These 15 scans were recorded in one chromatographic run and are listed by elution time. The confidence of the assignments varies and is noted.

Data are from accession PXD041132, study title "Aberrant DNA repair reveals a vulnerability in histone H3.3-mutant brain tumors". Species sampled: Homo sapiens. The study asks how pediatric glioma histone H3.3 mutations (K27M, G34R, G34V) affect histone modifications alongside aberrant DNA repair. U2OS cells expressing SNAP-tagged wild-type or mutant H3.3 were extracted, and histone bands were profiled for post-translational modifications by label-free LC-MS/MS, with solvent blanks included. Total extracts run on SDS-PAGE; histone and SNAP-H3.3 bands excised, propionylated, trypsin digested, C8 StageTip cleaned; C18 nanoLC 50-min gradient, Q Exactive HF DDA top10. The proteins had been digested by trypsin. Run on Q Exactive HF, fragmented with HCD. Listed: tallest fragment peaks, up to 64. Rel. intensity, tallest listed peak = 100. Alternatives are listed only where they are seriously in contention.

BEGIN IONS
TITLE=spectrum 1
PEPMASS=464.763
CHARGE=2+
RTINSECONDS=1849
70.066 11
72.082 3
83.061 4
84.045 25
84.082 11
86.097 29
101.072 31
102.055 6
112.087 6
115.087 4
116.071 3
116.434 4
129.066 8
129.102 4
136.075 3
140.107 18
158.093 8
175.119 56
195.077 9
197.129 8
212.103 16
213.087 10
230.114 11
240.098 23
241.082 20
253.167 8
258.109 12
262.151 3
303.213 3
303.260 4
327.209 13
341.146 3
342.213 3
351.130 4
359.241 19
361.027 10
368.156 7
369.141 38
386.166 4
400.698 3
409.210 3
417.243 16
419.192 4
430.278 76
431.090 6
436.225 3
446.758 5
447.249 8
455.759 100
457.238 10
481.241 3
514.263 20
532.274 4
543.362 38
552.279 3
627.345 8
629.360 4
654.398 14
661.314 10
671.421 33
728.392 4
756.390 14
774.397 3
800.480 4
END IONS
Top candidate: QEQIAK[Propionyl]R
Certainty: probable
What each peak is:
- 84.05: immonium E-H2O
- 86.10: immonium L/I
- 101.07: a1
- 102.06: immonium E
- 112.09: immonium R-NH3
- 158.09: y1-NH3
- 175.12: y1
- 230.11: a2
- 240.10: b2-H2O
- 241.08: b2-NH3
- 258.11: b2
- 342.21: y2-NH3
- 359.24: y2
- 368.16: b3-H2O
- 369.14: b3-NH3
- 386.17: b3
- 430.28: y3
- 455.76: prec-H2O(2+)
- 481.24: b4-H2O
- 543.36: y4
- 552.28: b5-H2O
- 654.40: y5-NH3
- 671.42: y5

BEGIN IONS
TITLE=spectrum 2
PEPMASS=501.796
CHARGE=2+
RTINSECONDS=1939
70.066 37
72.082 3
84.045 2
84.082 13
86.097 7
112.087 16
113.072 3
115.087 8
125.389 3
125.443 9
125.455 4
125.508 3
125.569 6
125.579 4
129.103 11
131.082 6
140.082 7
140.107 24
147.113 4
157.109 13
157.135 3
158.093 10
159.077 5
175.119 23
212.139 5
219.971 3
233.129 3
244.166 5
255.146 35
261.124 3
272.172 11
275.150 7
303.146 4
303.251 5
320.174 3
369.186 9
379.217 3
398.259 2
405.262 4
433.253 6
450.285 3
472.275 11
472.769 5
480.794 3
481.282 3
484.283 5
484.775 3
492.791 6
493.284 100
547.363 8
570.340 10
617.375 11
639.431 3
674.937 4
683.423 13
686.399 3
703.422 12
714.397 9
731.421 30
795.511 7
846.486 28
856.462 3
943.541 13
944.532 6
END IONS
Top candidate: RYIK[Propionyl]NPR
Certainty: probable
What each peak is:
- 70.07: immonium P
- 86.10: immonium L/I
- 112.09: immonium R-NH3
- 157.11: y1-H2O
- 158.09: y1-NH3
- 175.12: y1
- 255.15: y2-NH3
- 272.17: y2
- 303.15: b2-NH3
- 320.17: b2
- 369.19: y3-NH3
- 405.26: a3
- 433.25: b3
- 492.79: prec-H2O(2+)
- 493.28: prec-NH3(2+)
- 570.34: y4
- 617.38: b4
- 683.42: y5
- 703.42: a5
- 714.40: b5-NH3
- 731.42: b5
- 846.49: y6

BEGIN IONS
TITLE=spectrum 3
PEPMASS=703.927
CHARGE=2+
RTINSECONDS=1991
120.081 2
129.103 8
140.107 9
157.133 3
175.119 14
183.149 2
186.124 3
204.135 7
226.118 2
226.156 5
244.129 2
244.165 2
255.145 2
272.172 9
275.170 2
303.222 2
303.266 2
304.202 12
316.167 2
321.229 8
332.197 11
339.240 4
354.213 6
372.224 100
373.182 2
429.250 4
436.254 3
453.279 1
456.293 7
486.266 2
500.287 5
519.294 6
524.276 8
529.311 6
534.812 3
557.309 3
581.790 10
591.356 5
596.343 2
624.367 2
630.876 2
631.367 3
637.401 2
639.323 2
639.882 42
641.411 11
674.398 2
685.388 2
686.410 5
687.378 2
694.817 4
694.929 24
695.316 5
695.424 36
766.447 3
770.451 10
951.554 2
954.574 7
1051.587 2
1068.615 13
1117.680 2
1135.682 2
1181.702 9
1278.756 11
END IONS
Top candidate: KPLNK[Propionyl]EGKK[Propionyl]PR
Certainty: probable
What each peak is:
- 175.12: y1
- 186.12: GK internal
- 226.16: b2
- 255.15: y2-NH3
- 272.17: y2
- 321.23: b3-H2O
- 339.24: b3
- 436.25: b4-NH3
- 453.28: b4
- 456.29: y3
- 534.81: y8(2+)
- 591.36: y9(2+)
- 630.88: y10-H2O(2+)
- 631.37: y10-NH3(2+)
- 637.40: b5
- 639.88: y10(2+)
- 641.41: y5
- 694.93: prec-H2O(2+)
- 766.45: b6
- 770.45: y6
- 951.55: b8
- 954.57: y7
- 1051.59: y8-NH3
- 1068.62: y8
- 1117.68: b9-H2O
- 1135.68: b9
- 1181.70: y9
- 1278.76: y10

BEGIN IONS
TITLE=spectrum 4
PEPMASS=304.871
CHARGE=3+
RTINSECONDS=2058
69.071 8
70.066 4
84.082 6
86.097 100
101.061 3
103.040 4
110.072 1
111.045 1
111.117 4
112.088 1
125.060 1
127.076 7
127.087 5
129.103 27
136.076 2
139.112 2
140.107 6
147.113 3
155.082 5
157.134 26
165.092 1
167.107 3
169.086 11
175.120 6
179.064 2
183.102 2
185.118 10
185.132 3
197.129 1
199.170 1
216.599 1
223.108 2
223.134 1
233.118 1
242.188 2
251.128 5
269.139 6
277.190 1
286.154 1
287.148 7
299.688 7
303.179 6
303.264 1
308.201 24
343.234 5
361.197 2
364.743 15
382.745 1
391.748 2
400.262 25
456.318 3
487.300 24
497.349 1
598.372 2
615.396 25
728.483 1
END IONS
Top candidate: IALKK[Propionyl]QR
Certainty: probable
What each peak is:
- 84.08: immonium K-NH3
- 86.10: immonium L/I
- 112.09: immonium R-NH3
- 157.13: a2
- 175.12: y1
- 242.19: LK internal
- 286.15: y2-NH3
- 299.69: y4-NH3(2+)
- 303.18: y2
- 308.20: y4(2+)
- 364.74: y5(2+)
- 391.75: y6-NH3(2+)
- 400.26: y6(2+)
- 487.30: y3
- 497.35: ALKK[Propionyl] internal
- 598.37: y4-NH3
- 615.40: y4
- 728.48: y5

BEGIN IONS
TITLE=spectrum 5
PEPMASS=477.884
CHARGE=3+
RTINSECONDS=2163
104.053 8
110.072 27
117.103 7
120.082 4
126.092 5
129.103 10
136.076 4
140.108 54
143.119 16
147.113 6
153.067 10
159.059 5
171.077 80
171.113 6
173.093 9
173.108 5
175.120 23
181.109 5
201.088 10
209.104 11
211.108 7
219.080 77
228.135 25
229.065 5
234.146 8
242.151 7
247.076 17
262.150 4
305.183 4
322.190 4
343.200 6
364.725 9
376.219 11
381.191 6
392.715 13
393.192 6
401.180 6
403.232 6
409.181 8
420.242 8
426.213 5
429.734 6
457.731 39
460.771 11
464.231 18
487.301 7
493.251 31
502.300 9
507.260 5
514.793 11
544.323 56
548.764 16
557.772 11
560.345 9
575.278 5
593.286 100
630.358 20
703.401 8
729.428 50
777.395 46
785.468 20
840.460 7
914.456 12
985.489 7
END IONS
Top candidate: DMAEAHK[Propionyl]EAMSR
Certainty: probable
What each peak is:
- 104.05: immonium M
- 110.07: immonium H
- 173.09: AE-CO internal
- 175.12: y1
- 181.11: AH-CO internal
- 201.09: AE internal
- 209.10: AH internal
- 219.08: a2
- 229.07: b2-H2O
- 247.08: b2
- 262.15: y2
- 322.19: HK[Propionyl] internal
- 393.19: y3
- 457.73: y7(2+)
- 464.23: y4
- 493.25: y8(2+)
- 548.76: y9-H2O(2+)
- 557.77: y9(2+)
- 593.29: y10(2+)
- 777.40: y6
- 914.46: y7
- 985.49: y8

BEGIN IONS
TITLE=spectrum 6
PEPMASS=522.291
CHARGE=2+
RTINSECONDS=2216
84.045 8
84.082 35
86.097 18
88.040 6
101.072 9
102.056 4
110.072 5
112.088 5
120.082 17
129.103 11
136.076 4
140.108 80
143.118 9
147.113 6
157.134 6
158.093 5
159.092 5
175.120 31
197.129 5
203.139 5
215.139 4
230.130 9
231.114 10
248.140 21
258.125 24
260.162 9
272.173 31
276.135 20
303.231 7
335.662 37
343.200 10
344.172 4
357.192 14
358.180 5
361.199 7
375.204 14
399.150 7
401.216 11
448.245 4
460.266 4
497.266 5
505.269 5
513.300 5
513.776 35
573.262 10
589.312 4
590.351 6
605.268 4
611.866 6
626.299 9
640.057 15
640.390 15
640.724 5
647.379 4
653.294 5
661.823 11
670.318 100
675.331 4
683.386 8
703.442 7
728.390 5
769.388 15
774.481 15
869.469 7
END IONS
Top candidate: NK[Propionyl]REVWR
Certainty: uncertain
What each peak is:
- 84.05: immonium E-H2O
- 102.06: immonium E
- 112.09: immonium R-NH3
- 158.09: y1-NH3
- 159.09: immonium W
- 175.12: y1
- 344.17: y2-NH3
- 361.20: y2
- 460.27: y3
- 513.78: prec-NH3(2+)
- 589.31: y4
- 683.39: b5
- 728.39: y5-NH3
- 869.47: b6

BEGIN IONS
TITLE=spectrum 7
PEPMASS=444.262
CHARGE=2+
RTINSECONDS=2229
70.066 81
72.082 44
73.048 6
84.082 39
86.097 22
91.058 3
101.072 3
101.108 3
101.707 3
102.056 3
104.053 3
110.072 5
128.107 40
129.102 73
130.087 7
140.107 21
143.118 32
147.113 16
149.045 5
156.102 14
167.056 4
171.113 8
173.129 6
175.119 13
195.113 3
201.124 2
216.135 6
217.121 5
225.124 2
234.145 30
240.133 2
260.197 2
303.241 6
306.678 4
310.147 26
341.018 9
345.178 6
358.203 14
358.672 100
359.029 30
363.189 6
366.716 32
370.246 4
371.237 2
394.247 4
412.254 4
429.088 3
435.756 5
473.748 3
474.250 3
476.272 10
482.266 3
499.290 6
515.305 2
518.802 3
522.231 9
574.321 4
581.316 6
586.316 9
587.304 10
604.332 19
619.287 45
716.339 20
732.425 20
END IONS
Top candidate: K[Propionyl]VGALESK
Certainty: probable
What each peak is:
- 72.08: immonium V
- 84.08: immonium K-NH3
- 86.10: immonium L/I
- 101.11: immonium K
- 102.06: immonium E
- 129.10: y1-H2O
- 130.09: y1-NH3
- 147.11: y1
- 216.14: y2-H2O
- 217.12: y2-NH3
- 234.15: y2
- 345.18: y3-H2O
- 363.19: y3
- 394.25: b4-H2O
- 412.25: b4
- 476.27: y4
- 586.32: y6-H2O
- 587.30: y6-NH3
- 604.33: y6

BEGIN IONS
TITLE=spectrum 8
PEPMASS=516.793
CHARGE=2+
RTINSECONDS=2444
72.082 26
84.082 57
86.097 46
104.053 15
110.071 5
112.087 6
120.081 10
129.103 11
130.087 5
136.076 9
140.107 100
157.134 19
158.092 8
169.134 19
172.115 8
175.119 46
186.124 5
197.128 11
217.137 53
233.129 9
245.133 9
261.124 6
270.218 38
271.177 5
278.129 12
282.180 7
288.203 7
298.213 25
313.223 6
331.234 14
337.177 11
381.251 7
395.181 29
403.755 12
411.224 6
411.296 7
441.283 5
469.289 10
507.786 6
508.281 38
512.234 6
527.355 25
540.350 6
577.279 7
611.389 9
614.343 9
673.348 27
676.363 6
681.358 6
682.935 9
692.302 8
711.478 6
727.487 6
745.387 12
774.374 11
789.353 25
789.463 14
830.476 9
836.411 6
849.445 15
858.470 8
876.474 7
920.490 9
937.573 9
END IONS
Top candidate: RAK[Propionyl]AMMLR
Certainty: uncertain
What each peak is:
- 86.10: immonium L/I
- 104.05: immonium M
- 112.09: immonium R-NH3
- 158.09: y1-NH3
- 175.12: y1
- 271.18: y2-NH3
- 288.20: y2
- 507.79: prec-H2O(2+)
- 508.28: prec-NH3(2+)
- 614.34: b5
- 745.39: b6
- 830.48: a7
- 858.47: b7
- 876.47: y7

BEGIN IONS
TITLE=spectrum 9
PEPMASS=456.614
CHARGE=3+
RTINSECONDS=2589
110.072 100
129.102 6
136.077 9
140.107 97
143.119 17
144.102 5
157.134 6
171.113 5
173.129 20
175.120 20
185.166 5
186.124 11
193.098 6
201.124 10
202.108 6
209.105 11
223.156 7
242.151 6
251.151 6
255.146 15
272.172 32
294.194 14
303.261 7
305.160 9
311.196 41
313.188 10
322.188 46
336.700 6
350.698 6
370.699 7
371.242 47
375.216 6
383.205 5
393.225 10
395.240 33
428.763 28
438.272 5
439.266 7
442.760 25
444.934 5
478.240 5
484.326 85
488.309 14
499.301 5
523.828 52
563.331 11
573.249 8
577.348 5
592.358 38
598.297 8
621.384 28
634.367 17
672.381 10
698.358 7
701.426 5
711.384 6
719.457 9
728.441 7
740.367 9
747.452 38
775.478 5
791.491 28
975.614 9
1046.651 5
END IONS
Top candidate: K[Propionyl]HAK[Propionyl]GLHIVPR
Certainty: probable
What each peak is:
- 110.07: immonium H
- 143.12: GL-CO internal
- 157.13: a1
- 171.11: GL internal
- 175.12: y1
- 186.12: y3(2+)
- 209.11: HA internal
- 223.16: LH-CO internal
- 242.15: K[Propionyl]G internal
- 251.15: LH internal
- 255.15: y2-NH3
- 272.17: y2
- 294.19: a2
- 305.16: b2-NH3
- 311.20: y5(2+)
- 313.19: AK[Propionyl]G internal
- 322.19: b2
- 371.24: y3
- 375.22: b3-H2O
- 393.23: b3
- 395.24: y10(3+)
- 442.76: b7(2+)
- 484.33: y4
- 488.31: y8(2+)
- 499.30: b8(2+)
- 523.83: y9(2+)
- 577.35: b4
- 592.36: y10(2+)
- 621.38: y5
- 634.37: b5
- 719.46: a6
- 747.45: b6
- 791.49: y7
- 975.61: y8
- 1046.65: y9

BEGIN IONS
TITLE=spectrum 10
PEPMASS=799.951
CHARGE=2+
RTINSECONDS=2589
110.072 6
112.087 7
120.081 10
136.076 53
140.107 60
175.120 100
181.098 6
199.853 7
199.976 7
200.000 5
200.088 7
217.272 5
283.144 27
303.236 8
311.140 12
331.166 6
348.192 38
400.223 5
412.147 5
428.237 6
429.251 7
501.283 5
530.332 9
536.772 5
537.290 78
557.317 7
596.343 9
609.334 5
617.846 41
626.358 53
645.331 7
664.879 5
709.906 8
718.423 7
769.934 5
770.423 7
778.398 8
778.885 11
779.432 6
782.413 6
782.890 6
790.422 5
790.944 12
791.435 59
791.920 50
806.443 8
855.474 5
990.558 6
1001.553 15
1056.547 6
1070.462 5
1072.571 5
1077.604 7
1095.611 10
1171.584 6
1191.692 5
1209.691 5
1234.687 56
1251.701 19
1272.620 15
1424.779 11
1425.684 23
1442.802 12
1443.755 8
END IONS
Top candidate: YK[Propionyl]PFK[Propionyl]QLHNRR
Certainty: outside chance
What each peak is:
- 110.07: immonium H
- 112.09: immonium R-NH3
- 120.08: immonium F
- 136.08: immonium Y
- 175.12: y1
- 331.17: b2-NH3
- 348.19: b2
- 428.24: y3-NH3
- 429.25: K[Propionyl]PF internal
- 617.85: y9-NH3(2+)
- 626.36: y9(2+)
- 709.91: y10-NH3(2+)
- 718.42: y10(2+)
- 790.94: prec-H2O(2+)
- 791.44: prec-NH3(2+)
- 806.44: y6-NH3
- 990.56: y7-NH3
- 1234.69: y9-NH3
- 1251.70: y9
- 1424.78: b10

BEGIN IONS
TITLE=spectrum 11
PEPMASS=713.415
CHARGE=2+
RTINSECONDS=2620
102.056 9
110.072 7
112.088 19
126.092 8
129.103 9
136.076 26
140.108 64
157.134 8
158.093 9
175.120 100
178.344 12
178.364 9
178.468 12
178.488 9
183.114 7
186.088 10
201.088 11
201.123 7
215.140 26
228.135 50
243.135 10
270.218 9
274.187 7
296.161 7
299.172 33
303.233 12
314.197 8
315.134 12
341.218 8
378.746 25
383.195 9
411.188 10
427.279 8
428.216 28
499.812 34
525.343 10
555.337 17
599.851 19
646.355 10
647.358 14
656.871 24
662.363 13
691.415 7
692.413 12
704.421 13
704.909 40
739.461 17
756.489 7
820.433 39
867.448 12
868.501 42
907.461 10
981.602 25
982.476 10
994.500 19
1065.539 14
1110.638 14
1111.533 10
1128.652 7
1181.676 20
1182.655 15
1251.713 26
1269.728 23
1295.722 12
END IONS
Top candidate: INAEIEK[Propionyl]QLRR
Certainty: probable
What each peak is:
- 102.06: immonium E
- 112.09: immonium R-NH3
- 158.09: y1-NH3
- 175.12: y1
- 186.09: NA internal
- 201.09: AE internal
- 215.14: EI-CO internal
- 228.14: b2
- 243.14: EI internal
- 299.17: b3
- 314.20: y2-NH3
- 315.13: NAE internal
- 378.75: y5(2+)
- 411.19: b4-NH3
- 427.28: y3-NH3
- 428.22: b4
- 499.81: y7(2+)
- 555.34: y4-NH3
- 599.85: y9(2+)
- 656.87: y10(2+)
- 739.46: y5-NH3
- 756.49: y5
- 868.50: y6-NH3
- 1110.64: y8-NH3
- 1181.68: y9-NH3
- 1251.71: b10
- 1295.72: y10-NH3

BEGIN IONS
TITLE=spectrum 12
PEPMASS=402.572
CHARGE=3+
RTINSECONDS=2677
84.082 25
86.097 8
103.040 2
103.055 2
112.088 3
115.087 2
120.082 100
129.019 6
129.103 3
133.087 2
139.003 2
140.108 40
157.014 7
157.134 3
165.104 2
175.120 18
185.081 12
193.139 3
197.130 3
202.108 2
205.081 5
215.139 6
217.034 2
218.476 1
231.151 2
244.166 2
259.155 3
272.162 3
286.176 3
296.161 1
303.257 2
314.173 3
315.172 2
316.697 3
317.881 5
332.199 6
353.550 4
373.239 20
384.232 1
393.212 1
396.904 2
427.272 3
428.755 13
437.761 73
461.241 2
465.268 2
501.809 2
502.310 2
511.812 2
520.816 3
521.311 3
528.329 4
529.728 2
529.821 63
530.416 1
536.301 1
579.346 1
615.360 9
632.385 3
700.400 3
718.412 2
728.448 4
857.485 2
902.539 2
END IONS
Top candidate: FK[Propionyl]ELSTLRR
Certainty: probable
What each peak is:
- 86.10: immonium L/I
- 112.09: immonium R-NH3
- 120.08: immonium F
- 175.12: y1
- 197.13: TL-H2O internal
- 215.14: TL internal
- 286.18: K[Propionyl]E-CO internal
- 296.16: K[Propionyl]E-H2O internal
- 314.17: K[Propionyl]E internal
- 315.17: b2-NH3
- 316.70: y5(2+)
- 332.20: b2
- 353.55: y8(3+)
- 373.24: y6(2+)
- 428.76: y7-H2O(2+)
- 437.76: y7(2+)
- 461.24: b3
- 520.82: y8-H2O(2+)
- 521.31: y8-NH3(2+)
- 528.33: y4-NH3
- 529.82: y8(2+)
- 615.36: y5-NH3
- 632.39: y5
- 728.45: y6-NH3
- 857.49: b7-H2O

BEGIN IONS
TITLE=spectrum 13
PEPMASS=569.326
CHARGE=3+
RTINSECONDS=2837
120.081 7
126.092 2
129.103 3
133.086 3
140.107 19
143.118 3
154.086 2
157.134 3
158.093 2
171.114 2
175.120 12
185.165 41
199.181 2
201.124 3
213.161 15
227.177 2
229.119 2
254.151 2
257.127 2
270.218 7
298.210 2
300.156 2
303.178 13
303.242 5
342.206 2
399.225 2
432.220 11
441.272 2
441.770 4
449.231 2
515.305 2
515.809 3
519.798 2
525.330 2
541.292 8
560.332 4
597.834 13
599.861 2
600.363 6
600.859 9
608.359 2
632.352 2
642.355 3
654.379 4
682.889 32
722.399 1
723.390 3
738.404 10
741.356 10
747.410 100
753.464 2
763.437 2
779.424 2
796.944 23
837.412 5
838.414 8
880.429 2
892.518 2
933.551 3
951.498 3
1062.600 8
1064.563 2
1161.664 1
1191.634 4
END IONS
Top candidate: IVEGILK[Propionyl]RPPDEQR
Certainty: probable
What each peak is:
- 143.12: GI-CO internal
- 158.09: y1-NH3
- 171.11: GI internal
- 175.12: y1
- 185.17: a2
- 199.18: IL-CO internal
- 201.12: VE-CO internal
- 213.16: b2
- 227.18: IL internal
- 229.12: VE internal
- 300.16: EGI internal
- 303.18: y2
- 342.21: b3
- 399.23: b4
- 432.22: y3
- 449.23: y7(2+)
- 541.29: y8(2+)
- 597.83: y9(2+)
- 654.38: y10(2+)
- 682.89: y11(2+)
- 738.40: y12-H2O(2+)
- 741.36: y6
- 747.41: y12(2+)
- 796.94: y13(2+)
- 880.43: y7-NH3

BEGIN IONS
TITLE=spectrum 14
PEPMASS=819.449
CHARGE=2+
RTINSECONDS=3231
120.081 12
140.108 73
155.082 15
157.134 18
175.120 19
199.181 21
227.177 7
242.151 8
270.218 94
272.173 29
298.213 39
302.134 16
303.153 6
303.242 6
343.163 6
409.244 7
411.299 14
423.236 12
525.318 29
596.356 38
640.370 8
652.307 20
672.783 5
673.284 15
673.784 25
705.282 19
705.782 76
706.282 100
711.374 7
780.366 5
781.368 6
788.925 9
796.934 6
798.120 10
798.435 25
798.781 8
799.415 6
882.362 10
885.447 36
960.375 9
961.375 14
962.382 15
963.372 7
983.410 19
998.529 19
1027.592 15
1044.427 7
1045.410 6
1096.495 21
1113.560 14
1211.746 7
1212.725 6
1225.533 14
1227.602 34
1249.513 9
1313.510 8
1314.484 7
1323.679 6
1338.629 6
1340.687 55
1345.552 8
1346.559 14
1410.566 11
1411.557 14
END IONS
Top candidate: K[Propionyl]ILNDLSSDAPGVPR
Certainty: probable
What each peak is:
- 157.13: a1
- 175.12: y1
- 270.22: a2
- 272.17: y2
- 298.21: b2
- 343.16: LND internal
- 411.30: b3
- 525.32: y5
- 596.36: y6
- 640.37: b5
- 885.45: y9
- 998.53: y10
- 1227.60: y12
- 1340.69: y13

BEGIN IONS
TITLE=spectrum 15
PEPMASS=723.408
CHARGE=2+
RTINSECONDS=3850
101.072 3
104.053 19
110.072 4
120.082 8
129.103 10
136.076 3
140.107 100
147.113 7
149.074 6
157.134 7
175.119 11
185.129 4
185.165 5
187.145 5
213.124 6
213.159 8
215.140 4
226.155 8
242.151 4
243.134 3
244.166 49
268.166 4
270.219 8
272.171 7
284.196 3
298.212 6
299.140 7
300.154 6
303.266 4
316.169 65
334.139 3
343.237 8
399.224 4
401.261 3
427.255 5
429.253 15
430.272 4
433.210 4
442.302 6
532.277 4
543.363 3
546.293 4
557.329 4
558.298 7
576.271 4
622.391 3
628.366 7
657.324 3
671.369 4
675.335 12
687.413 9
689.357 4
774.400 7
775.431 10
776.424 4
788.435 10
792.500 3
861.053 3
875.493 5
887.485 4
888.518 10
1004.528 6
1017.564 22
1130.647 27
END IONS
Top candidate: MK[Propionyl]IELFADVVPK
Certainty: probable
What each peak is:
- 104.05: immonium M
- 120.08: immonium F
- 129.10: y1-H2O
- 147.11: y1
- 215.14: IE-CO internal
- 226.16: y2-H2O
- 243.13: IE internal
- 244.17: y2
- 270.22: K[Propionyl]I-CO internal
- 298.21: K[Propionyl]I internal
- 299.14: b2-NH3
- 316.17: b2
- 334.14: FAD internal
- 343.24: y3
- 401.26: a3
- 427.26: K[Propionyl]IE internal
- 429.25: b3
- 433.21: FADV internal
- 442.30: y4
- 557.33: y5
- 558.30: b4
- 628.37: y6
- 775.43: y7
- 888.52: y8
- 1017.56: y9
- 1130.65: y10